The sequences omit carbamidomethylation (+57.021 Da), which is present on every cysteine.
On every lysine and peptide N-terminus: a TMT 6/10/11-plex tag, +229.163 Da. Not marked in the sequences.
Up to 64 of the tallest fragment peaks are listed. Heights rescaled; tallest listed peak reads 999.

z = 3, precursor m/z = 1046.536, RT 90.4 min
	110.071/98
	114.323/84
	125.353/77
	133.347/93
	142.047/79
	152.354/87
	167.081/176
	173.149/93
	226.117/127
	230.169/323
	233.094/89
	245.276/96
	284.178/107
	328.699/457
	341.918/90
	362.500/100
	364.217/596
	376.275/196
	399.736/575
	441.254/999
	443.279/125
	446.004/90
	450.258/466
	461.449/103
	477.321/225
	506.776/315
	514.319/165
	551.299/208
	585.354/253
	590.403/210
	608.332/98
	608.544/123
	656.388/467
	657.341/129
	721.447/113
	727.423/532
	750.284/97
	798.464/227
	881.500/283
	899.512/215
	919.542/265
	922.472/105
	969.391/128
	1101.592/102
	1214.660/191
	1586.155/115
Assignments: y1 (376.28), y2 (477.32), y3 (590.40), y4 (721.45), y6 (919.54), b3 (443.28), b4 (514.32), b5 (585.35), b6 (656.39), b7 (727.42), b8 (798.46), b9 (899.51), b11 (1101.59), b12 (1214.66), b9-H2O (881.50), whole tag (230.17)
Assignment: AAAAAAAATMALAAPSSPTPES(+79.97)PTMLTK - 50% or AAAAAAAATMALAAPSS(+79.97)PTPESPTMLTK - 25% or AAAAAAAATMALAAPSSPT(+79.97)PESPTMLTK - 15% or AAAAAAAATMALAAPS(+79.97)SPTPESPTMLTK - 5%
Localization is not certain.
Species: Homo sapiens; Observed mass: 3136.586 Da

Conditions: The sample was obtained from Homo sapiens. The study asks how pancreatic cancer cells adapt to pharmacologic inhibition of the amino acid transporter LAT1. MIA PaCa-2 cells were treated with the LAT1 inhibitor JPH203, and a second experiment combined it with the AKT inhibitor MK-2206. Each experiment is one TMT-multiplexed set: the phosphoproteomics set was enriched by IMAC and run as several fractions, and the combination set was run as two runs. Digestion enzyme: trypsin. MS/MS acquired on Q Exactive.